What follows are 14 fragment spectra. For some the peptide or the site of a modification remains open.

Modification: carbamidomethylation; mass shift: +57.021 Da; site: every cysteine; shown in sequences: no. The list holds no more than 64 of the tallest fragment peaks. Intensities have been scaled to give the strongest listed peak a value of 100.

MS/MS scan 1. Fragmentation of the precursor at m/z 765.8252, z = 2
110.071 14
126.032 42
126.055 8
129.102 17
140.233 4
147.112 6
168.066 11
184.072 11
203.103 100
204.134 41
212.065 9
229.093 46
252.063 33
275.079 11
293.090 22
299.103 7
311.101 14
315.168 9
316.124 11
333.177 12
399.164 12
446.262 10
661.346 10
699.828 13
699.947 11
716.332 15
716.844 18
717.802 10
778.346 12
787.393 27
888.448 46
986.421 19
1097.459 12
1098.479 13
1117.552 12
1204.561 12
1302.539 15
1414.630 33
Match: NNSTQTGS(+79.97)SQLEGK - 0.80; NNSTQTGSS(+79.97)QLEGK - 0.15
Too few site-determining ions to place the modification firmly.
Annotation (first sequence): 147.112 [y1]; 204.134 [y2]; 333.177 [y3]; 446.262 [y4]; 661.346 [y6]; 986.421 [y9]; 1302.539 [y12]; 229.093 [b2]; 316.124 [b3]; 129.102 [y1-H2O]; 315.168 [y3-H2O]; 787.393 [y8-H3PO4]; 888.448 [y9-H3PO4]; 1097.459 [y10-NH3]; 1117.552 [y11-H3PO4]; 212.065 [b2-NH3]; 299.103 [b3-NH3]; 399.164 [b4-H2O]; 716.844 [precursor-H3PO4(2+)]

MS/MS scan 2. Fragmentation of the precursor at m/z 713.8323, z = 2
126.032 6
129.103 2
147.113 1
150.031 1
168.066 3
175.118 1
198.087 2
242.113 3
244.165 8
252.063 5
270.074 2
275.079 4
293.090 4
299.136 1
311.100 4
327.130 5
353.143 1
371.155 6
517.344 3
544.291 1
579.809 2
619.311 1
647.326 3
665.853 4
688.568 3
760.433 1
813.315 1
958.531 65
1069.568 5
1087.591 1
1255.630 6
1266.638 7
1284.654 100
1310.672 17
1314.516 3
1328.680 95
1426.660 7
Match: TS(+79.97)AEPTQDKLTR - 0.60; T(+79.97)SAEPTQDKLTR - 0.40
Too few site-determining ions to place the modification firmly.
Annotation (first sequence): 175.118 [y1]; 517.344 [y4]; 760.433 [y6]; 958.531 [y8]; 544.291 [y9(2+)]; 579.809 [y10(2+)]; 1069.568 [y9-H2O]; 242.113 [b3-H3PO4]; 371.155 [b4-H3PO4]; 1426.660 [precursor]

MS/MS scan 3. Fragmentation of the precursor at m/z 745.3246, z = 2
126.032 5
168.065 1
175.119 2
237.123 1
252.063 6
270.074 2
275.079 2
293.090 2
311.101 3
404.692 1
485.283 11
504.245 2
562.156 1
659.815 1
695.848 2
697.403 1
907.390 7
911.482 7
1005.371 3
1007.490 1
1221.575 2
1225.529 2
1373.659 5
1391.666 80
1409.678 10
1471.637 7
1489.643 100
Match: TYTSGGDRS(+79.97)PGGVR - 0.85
Chemical formula: C57H93N20O25P
Precursor mass error: -0.8 ppm
Explained intensity: 47%
Bonds covered: 4 of 13
Protein: SCP domain-containing protein (A0A913YQE2)
Position in protein: 1004-1017
Organism: Exaiptasia diaphana
Annotation: 175.119 [y1]; 485.283 [y5]; 404.692 [y7(2+)]; 1225.529 [y12]; 1005.371 [b9]; 907.390 [b9-H3PO4]; 237.123 [a2]; 1489.643 [precursor]

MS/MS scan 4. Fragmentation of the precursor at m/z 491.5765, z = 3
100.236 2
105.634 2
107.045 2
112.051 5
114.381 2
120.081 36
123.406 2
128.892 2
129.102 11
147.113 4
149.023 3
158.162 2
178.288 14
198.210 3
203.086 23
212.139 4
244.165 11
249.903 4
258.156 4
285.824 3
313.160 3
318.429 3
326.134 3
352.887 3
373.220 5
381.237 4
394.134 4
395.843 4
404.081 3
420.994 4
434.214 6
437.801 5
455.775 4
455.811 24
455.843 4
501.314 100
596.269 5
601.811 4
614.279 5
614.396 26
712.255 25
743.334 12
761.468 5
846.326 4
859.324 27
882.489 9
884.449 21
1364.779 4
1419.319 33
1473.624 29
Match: KT(+79.97)SEADFITRPK - 0.65; KTS(+79.97)EADFITRPK - 0.30
Too few site-determining ions to place the modification firmly.
Annotation (first sequence): 147.113 [y1]; 244.165 [y2]; 501.314 [y4]; 614.396 [y5]; 761.468 [y6]; 381.237 [y6(2+)]; 712.255 [b6]; 859.324 [b7]; 129.102 [y1-H2O]; 212.139 [b2-H3PO4]; 614.279 [b6-H3PO4]; 258.156 [int TR]; 120.081 [Imm-F]

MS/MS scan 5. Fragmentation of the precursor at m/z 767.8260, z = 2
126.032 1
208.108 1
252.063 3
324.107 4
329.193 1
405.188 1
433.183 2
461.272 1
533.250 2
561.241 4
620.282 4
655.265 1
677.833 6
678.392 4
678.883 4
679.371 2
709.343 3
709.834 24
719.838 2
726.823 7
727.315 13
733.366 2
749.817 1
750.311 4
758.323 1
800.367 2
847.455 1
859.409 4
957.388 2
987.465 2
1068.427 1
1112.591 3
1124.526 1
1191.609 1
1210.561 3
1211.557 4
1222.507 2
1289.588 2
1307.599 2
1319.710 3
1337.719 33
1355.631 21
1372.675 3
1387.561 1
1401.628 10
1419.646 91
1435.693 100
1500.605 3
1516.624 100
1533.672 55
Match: QPSHQGS(+79.97)ISGM(+15.99)GPR - 0.90
Chemical formula: C58H96N21O24PS
Precursor mass error: -1.4 ppm
Explained intensity: 6%
Bonds covered: 7 of 13
Protein: G-protein coupled receptors family 1 profile domain-containing protein (A0A913X7H3)
Position in protein: 374-387
Organism: Exaiptasia diaphana
Annotation: 329.193 [y3]; 533.250 [y5]; 620.282 [y6]; 733.366 [y7]; 957.388 [y9]; 1222.507 [y11]; 655.265 [y12(2+)]; 859.409 [y9-H3PO4]; 987.465 [y10-H3PO4]; 1068.427 [y10-NH3]; 1124.526 [y11-H3PO4]; 1211.557 [y12-H3PO4]; 208.108 [b2-H2O]; 433.183 [b4-NH3]; 561.241 [b5-NH3]

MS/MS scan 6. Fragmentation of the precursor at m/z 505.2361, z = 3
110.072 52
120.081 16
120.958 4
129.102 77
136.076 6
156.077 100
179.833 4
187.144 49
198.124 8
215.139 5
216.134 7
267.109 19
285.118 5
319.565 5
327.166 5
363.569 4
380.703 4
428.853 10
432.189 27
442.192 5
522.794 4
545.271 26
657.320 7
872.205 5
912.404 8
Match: TLS(+79.97)KEDSKIFEH - 0.80; TLSKEDS(+79.97)KIFEH - 0.10; T(+79.97)LSKEDSKIFEH - 0.05
Too few site-determining ions to place the modification firmly.
Protein: Uncharacterized protein (A0A913XA82)
Position in protein: 127-138
Organism: Exaiptasia diaphana
Annotation (first sequence): 156.077 [y1]; 285.118 [y2]; 432.189 [y3]; 545.271 [y4]; 380.703 [y6(2+)]; 215.139 [b2]; 267.109 [y2-H2O]; 187.144 [a2]; 198.124 [int SK-H2O]; 216.134 [int SK]; 110.072 [Imm-H]; 120.081 [Imm-F]

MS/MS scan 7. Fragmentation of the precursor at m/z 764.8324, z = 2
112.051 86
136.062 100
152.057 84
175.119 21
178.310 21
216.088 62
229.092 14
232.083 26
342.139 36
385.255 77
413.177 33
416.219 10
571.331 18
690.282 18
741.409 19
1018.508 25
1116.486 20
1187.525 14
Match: (+42.01)-ANNANYS(+79.97)TWPIR - 0.85; (+42.01)-ANNANYST(+79.97)WPIR - 0.15
Too few site-determining ions to place the modification firmly.
Chemical formula: C64H94N19O23P
Precursor mass error: -0.3 ppm
Explained intensity: 43%
Bonds covered: 6 of 11
Protein: START domain-containing protein (A0A913YAM3)
Position in protein: 2-13
Organism: Exaiptasia diaphana
Annotation (first sequence): 175.119 [y1]; 385.255 [y3]; 571.331 [y4]; 1116.486 [y8]; 1187.525 [y9]; 342.139 [b3]; 413.177 [b4]; 690.282 [b6]; 741.409 [y6-H3PO4]; 1018.508 [y8-H3PO4]; 229.092 [int NN]

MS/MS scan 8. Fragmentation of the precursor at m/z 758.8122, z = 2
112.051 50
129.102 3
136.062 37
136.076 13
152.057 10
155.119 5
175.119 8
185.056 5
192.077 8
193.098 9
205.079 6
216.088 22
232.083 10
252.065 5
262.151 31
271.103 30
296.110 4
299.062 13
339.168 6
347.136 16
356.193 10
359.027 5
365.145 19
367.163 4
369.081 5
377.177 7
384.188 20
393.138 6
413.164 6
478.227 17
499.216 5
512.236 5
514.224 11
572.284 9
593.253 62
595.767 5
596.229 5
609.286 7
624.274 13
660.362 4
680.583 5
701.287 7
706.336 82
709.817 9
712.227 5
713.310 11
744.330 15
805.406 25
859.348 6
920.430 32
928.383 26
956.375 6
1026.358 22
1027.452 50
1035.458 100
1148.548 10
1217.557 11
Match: SNS(+79.97)IDDVIDTDSR - 0.95
Chemical formula: C56H94N17O30P
Precursor mass error: +0.6 ppm
Explained intensity: 52%
Bonds covered: 10 of 12
Protein: Protein tyrosine phosphatase domain-containing protein 1 (A0A913XBT3)
Position in protein: 361-373
Organism: Exaiptasia diaphana
Annotation: 175.119 [y1]; 262.151 [y2]; 377.177 [y3]; 478.227 [y4]; 593.253 [y5]; 706.336 [y6]; 805.406 [y7]; 920.430 [y8]; 1035.458 [y9]; 1148.548 [y10]; 369.081 [b3]; 712.227 [b6]; 1217.557 [y11-H3PO4]; 609.286 [y11-H3PO4(2+)]; 185.056 [b2-NH3]; 271.103 [b3-H3PO4]; 384.188 [b4-H3PO4]; 499.216 [b5-H3PO4]; 713.310 [b7-H3PO4]; 709.817 [precursor-H3PO4(2+)]

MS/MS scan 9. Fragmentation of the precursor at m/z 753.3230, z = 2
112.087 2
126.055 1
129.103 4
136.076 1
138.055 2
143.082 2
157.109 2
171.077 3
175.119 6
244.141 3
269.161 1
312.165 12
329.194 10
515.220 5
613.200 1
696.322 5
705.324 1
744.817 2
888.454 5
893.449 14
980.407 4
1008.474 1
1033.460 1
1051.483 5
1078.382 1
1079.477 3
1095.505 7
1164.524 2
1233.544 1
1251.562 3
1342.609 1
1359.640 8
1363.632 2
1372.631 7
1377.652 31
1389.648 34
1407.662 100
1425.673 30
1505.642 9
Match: RSS(+79.97)SDTSYNVPGR - 0.90
Chemical formula: C57H93N20O26P
Precursor mass error: +0.5 ppm
Explained intensity: 27%
Bonds covered: 7 of 12
Protein: Uncharacterized protein (A0A913YEA8)
Position in protein: 1202-1214
Organism: Exaiptasia diaphana
Annotation: 175.119 [y1]; 329.194 [y3]; 893.449 [y8]; 1008.474 [y9]; 1095.505 [y10]; 244.141 [b2]; 613.200 [b5]; 1078.382 [b9]; 157.109 [y1-H2O]; 312.165 [y3-NH3]; 1164.524 [y11-H3PO4]; 1251.562 [y12-H3PO4]; 515.220 [b5-H3PO4]; 980.407 [b9-H3PO4]; 1079.477 [b10-H3PO4]; 1233.544 [b12-H3PO4]; 744.817 [precursor-NH3(2+)]; 1505.642 [precursor]; 112.087 [Imm-R-NH3]; 136.076 [Imm-Y]

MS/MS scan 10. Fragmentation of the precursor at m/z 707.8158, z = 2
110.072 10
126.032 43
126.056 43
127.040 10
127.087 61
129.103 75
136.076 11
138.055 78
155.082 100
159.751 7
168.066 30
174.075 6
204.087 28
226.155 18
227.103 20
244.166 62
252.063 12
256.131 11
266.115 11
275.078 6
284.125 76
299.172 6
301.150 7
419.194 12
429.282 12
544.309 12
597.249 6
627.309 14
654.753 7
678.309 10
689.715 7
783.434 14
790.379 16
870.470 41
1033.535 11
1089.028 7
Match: GPEYSGS(+79.97)IDGKPK - 0.80; GPEYS(+79.97)GSIDGKPK - 0.15
Too few site-determining ions to place the modification firmly.
Protein: PDZ domain-containing protein (A0A913X8C2)
Position in protein: 651-663
Organism: Exaiptasia diaphana
Annotation (first sequence): 244.166 [y2]; 429.282 [y4]; 544.309 [y5]; 155.082 [b2]; 284.125 [b3]; 129.103 [y1-H2O]; 226.155 [y2-H2O]; 783.434 [y8-H3PO4]; 870.470 [y9-H3PO4]; 1033.535 [y10-H3PO4]; 266.115 [b3-H2O]; 127.087 [a2]; 256.131 [a3]; 227.103 [int PE]; 301.150 [int DGK]; 136.076 [Imm-Y]

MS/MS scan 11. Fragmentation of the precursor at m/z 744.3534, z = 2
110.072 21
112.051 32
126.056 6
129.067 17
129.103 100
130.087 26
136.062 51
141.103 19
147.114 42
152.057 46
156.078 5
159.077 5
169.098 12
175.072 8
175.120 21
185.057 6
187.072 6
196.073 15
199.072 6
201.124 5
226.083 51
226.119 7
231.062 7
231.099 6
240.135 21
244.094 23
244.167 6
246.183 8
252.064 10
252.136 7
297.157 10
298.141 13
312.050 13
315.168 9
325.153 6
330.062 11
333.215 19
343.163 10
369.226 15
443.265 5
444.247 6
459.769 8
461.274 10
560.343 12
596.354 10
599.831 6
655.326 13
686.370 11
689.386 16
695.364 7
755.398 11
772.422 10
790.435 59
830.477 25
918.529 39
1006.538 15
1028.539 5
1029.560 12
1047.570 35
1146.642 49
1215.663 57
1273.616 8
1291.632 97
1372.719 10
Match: SSS(+79.97)VEKTEVQSVK - 0.85; S(+79.97)SSVEKTEVQSVK - 0.10
Too few site-determining ions to place the modification firmly.
Chemical formula: C58H103N16O27P
Precursor mass error: +0.4 ppm
Explained intensity: 47%
Bonds covered: 11 of 12
Protein: YTH domain-containing protein (A0A913WZK6)
Position in protein: 295-307
Organism: Exaiptasia diaphana
Annotation (first sequence): 147.114 [y1]; 246.183 [y2]; 333.215 [y3]; 461.274 [y4]; 560.343 [y5]; 689.386 [y6]; 790.435 [y7]; 918.529 [y8]; 459.769 [y8(2+)]; 1047.570 [y9]; 1146.642 [y10]; 175.072 [b2]; 129.103 [y1-H2O]; 130.087 [y1-NH3]; 443.265 [y4-H2O]; 444.247 [y4-NH3]; 772.422 [y7-H2O]; 1029.560 [y9-H2O]; 1215.663 [y11-H3PO4]; 244.094 [b3-H3PO4]; 343.163 [b4-H3PO4]; 695.364 [precursor-H3PO4(2+)]; 297.157 [int VQS-H2O]; 315.168 [int VQS]

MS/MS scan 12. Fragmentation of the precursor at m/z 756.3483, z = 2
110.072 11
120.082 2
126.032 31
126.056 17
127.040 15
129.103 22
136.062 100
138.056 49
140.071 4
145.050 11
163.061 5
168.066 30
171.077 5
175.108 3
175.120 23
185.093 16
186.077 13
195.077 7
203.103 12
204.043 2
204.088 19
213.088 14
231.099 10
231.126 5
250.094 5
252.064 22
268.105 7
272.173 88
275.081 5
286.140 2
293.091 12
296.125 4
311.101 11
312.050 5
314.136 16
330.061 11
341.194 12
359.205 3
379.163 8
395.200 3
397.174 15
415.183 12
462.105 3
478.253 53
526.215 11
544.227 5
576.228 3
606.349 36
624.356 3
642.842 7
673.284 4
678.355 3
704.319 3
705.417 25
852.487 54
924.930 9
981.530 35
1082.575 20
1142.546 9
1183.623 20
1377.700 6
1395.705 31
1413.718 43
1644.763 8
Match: ETTTEFVKHS(+79.97)PR - 0.99
Chemical formula: C62H99N18O24P
Precursor mass error: +0.2 ppm
Explained intensity: 44%
Bonds covered: 4 of 11
Protein: Translocon-associated protein subunit alpha (A0A913XXX3)
Position in protein: 278-289
Organism: Exaiptasia diaphana
Annotation: 175.120 [y1]; 272.173 [y2]; 576.228 [y4]; 231.099 [b2]; 341.194 [y3-H3PO4]; 478.253 [y4-H3PO4]; 606.349 [y5-H3PO4]; 705.417 [y6-H3PO4]; 852.487 [y7-H3PO4]; 981.530 [y8-H3PO4]; 1082.575 [y9-H3PO4]; 1183.623 [y10-H3PO4]; 642.842 [y11-H3PO4(2+)]; 213.088 [b2-H2O]; 314.136 [b3-H2O]; 415.183 [b4-H2O]; 544.227 [b5-H2O]; 1142.546 [b10-H3PO4]; 203.103 [a2]; 110.072 [Imm-H]; 120.082 [Imm-F]

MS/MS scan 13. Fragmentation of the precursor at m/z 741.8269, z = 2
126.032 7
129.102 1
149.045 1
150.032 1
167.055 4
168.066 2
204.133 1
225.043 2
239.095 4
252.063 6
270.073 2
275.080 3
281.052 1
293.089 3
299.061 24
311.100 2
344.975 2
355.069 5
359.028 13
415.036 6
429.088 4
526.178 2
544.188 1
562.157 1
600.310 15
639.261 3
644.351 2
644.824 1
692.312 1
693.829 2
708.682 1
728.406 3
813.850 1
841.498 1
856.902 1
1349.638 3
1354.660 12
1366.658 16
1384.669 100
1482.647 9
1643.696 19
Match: S(+79.97)SEEELKPSGSPR - 0.80; SS(+79.97)EEELKPSGSPR - 0.10
Too few site-determining ions to place the modification firmly.
Annotation (first sequence): 600.310 [y6]; 728.406 [y7]; 841.498 [y8]; 544.188 [b5-H3PO4]; 1482.647 [precursor]

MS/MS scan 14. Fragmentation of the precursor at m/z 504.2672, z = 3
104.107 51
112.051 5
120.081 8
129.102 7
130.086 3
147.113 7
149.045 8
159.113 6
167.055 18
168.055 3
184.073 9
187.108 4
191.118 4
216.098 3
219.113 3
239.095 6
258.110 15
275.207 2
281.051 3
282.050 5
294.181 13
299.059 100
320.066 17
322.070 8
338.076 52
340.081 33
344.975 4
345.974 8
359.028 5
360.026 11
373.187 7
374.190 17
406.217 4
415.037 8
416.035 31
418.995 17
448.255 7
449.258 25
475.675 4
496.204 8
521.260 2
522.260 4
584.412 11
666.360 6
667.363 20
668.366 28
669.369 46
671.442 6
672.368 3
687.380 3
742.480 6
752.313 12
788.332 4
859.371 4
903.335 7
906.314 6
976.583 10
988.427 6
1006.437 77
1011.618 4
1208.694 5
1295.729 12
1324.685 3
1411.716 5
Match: VSS(+79.97)QSSLASPVLKK - 0.45; VSSQS(+79.97)SLASPVLKK - 0.30; VSSQSS(+79.97)LASPVLKK - 0.20
Too few site-determining ions to place the modification firmly.
Annotation (first sequence): 147.113 [y1]; 275.207 [y2]; 584.412 [y5]; 671.442 [y6]; 742.480 [y7]; 1324.685 [y12]; 1411.716 [y13]; 187.108 [b2]; 129.102 [y1-H2O]; 130.086 [y1-NH3]; 1011.618 [y10-H2O]; 159.113 [a2]

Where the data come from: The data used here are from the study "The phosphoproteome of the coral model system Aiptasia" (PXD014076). Material from Exaiptasia diaphana was analysed. Digestion enzyme: trypsin. The peak lists were processed by MaxQuant, which moves fragments of known charge to their 1+ m/z.